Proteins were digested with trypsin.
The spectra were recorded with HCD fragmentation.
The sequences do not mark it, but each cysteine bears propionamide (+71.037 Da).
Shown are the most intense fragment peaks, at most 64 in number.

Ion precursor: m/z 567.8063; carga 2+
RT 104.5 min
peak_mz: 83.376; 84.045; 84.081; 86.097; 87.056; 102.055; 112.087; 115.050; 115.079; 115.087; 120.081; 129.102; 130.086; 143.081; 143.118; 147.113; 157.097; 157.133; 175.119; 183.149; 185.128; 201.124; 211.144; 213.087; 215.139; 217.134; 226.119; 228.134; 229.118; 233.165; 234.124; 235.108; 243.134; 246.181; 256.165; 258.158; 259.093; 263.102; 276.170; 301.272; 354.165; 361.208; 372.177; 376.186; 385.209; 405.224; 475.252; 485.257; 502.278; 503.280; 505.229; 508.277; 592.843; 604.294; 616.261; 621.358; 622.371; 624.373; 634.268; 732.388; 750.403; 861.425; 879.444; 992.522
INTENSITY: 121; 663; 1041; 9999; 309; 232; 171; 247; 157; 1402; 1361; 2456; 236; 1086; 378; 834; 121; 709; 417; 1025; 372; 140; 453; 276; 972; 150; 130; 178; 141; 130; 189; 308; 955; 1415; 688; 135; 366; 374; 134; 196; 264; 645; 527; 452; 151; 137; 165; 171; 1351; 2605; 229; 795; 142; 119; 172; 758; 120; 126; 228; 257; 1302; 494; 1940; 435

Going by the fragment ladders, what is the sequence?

Precursor m/z = 567.8063, charge = 2+, neutral mass = 1133.598 Da.

y series (read from the C-terminus; start 19.018, water plus a proton):
y1 147.113: +128.095 = K
y2 246.181: +99.068 = V
y3 361.208: +115.027 = D
y4 508.277: +147.069 = F
y5 621.358: +113.081 = L/I
y6 750.403: +129.045 = E
y7 879.444: +129.041 = E
y8 992.522: +113.078 = L/I
From the final y ion to the whole peptide (MH+): 142.08 = maybe A + A

b ladder, starting at 1.007 for a proton, read from the N-terminus:
b2 143.081: +142.074 = maybe A + A
b3 256.165: +113.084 = L/I
b4 385.209: +129.044 = E

Result: <142.074>LEELFDVK, incomplete where a mass is shown. Leu and Ile weigh the same, so both are written L.

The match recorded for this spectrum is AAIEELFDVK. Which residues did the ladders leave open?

The gap of 142.074 is AA, calculated 142.074.
Peptide mass: 1133.597 Da (calculated).

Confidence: 99%
Matched peaks:
147.113 y1
246.181 y2
361.208 y3
508.277 y4
621.358 y5
750.403 y6
879.444 y7
992.522 y8
143.081 b2
256.165 b3
385.209 b4
129.102 y1-H2O
130.086 y1-NH3
732.388 y6-H2O
115.087 a2
157.133 int. AI-CO
185.128 int. AI
215.139 int. IE-CO
235.108 int. FD-CO
243.134 int. IE
259.093 int. EE
263.102 int. FD
354.165 int. IEE-H2O
372.177 int. IEE
376.186 int. LFD
475.252 int. LFDV
485.257 int. IEEL
505.229 int. ELFD
84.045 imm(E-H2O)
84.081 imm(K-NH3)
86.097 imm(L/I)
102.055 imm(E)
120.081 imm(F)